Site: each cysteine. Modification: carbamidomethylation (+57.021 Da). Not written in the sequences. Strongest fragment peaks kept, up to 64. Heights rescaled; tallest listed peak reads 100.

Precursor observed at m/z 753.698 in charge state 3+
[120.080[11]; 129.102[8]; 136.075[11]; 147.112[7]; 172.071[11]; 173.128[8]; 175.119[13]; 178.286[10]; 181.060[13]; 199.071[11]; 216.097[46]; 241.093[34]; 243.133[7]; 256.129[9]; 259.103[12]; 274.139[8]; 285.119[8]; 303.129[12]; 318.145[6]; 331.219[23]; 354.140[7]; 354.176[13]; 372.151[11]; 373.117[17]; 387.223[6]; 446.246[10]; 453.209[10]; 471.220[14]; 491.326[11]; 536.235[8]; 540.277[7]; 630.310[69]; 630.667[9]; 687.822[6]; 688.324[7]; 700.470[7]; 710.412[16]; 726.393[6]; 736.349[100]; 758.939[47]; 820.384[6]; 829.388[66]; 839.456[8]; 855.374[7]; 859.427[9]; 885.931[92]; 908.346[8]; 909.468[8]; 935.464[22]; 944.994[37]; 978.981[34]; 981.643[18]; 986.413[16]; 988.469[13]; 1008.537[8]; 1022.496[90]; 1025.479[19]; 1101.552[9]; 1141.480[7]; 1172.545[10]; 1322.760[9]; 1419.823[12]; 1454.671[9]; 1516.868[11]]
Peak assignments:
y1 +R: 175.119
y2 +R: 331.219
y3 +D: 446.246
y10++: 630.310
y11++ +D: 687.822
y12++ +P: 736.349
y13++ +W: 829.388
y14++ +L: 885.931
y15++ +V: 935.464
y16++ +S: 978.981
y17++ +S: 1022.496
b2 +SQ: 216.097
b3 +S: 303.129
y12-NH3: 1454.671
y13-H2O++: 820.384
b2-NH3: 199.071
b3-H2O: 285.119
b4-H2O: 372.151
b5-H2O: 471.220
int SSV-H2O: 256.129
int SSV: 274.139
int SSVL: 387.223
y11++ 13C: 688.324
Top hit: SQSSVLWPDGQEVVWDDRR
Match confidence: confident
Could also be: none close
Modified residues: none; Elemental formula: C98H147N29O33; Calculated monoisotopic mass: 2258.0716 Da; Intensity explained: 57%; Backbone bonds with an ion: 11 of 18; Protein match: Vascular endothelial growth factor receptor 3 (FLT4, P35916); Location: 171-189; Species: Homo sapiens; Neutral mass: 2258.072 Da

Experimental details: Source species: Homo sapiens. Proteins were proteolysed with trypsin. Fragmentation was carried out by HCD, with Orbitrap Fusion Lumos as the instrument.